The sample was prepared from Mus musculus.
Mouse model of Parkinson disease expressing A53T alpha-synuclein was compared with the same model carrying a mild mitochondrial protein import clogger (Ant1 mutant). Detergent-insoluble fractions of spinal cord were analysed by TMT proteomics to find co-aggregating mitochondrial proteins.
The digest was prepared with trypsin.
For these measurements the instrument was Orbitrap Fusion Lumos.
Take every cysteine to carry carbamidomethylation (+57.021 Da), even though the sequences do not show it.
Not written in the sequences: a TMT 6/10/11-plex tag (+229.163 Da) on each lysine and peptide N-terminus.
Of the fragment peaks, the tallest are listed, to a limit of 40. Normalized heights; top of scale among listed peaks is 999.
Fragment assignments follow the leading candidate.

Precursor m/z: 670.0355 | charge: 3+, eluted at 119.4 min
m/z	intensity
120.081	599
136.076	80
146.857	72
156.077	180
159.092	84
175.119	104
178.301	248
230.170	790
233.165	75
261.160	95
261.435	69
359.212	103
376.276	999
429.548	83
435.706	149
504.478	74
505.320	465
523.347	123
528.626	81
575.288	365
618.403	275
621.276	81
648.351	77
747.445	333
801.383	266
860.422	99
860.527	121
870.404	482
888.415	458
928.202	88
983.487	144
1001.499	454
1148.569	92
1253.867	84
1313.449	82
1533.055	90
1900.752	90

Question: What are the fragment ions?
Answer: 376.276 [y1], 230.170 [intact tag], 120.081 [imm F], 870.404 [b6-H2O], 505.320 [y2], 888.415 [b6], 1001.499 [b7], 575.288 [b3], 747.445 [y4], 618.403 [y3], 801.383 [b5], 983.487 [b7-H2O], 860.527 [y5], 359.212 [b1], 860.422 [a6], 261.160 [internal LF], 1148.569 [b8], 233.165 [internal LF-CO]

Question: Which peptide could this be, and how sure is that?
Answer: EESPESLFLELEK (secure)

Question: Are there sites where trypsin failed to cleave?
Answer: No site was missed.